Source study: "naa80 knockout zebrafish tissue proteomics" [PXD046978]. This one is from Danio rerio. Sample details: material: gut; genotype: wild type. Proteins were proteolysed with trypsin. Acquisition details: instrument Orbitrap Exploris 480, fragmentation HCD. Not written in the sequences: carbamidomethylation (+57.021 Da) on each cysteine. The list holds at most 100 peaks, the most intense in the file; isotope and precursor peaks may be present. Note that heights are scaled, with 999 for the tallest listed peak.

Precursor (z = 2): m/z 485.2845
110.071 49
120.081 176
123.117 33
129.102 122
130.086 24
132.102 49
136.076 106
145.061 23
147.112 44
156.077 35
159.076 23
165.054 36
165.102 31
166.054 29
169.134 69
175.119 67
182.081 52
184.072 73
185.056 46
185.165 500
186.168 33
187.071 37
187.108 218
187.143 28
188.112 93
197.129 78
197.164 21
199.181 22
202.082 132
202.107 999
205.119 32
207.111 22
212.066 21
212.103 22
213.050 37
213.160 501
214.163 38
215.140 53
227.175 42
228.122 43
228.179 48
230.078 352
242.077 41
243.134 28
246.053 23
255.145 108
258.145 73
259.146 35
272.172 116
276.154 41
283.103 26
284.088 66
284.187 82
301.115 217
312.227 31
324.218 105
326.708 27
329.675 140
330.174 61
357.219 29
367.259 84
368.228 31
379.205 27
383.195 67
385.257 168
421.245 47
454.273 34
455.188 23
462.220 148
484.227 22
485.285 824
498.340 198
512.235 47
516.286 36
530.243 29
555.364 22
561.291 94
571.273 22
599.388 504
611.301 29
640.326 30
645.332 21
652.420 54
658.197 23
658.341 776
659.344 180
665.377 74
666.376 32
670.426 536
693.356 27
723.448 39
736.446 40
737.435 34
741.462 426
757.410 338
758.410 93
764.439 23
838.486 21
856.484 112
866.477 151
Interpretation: LVVPVGEEK
Est. probability: 0.99
Precursor mass error: +0.2 ppm
Explained intensity: 39%
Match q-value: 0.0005
Protein: Aldehyde oxidase 6 (aox6, F1Q5R8)
Residues: 754-762
Organism: Danio rerio
Cleavage: one end was not made by the enzyme
Residues the ladder does not order: G6-E7
Interpreted peaks: 147.112 -> y1, 276.154 -> y2, 462.220 -> y4, 561.291 -> y5, 658.341 -> y6, 329.675 -> y6²⁺, 757.410 -> y7, 379.205 -> y7²⁺, 856.484 -> y8, 213.160 -> b2, 312.227 -> b3, 129.102 -> y1-H2O, 130.086 -> y1-NH3, 258.145 -> y2-H2O, 640.326 -> y6-H2O, 185.165 -> a2, 485.285 -> parent²⁺, 383.195 -> int(PVGE), 512.235 -> int(PVGEE), 186.168 -> a2 M+1, 214.163 -> b2 M+1, 330.174 -> y6²⁺ M+1, 659.344 -> y6 M+1, 758.410 -> y7 M+1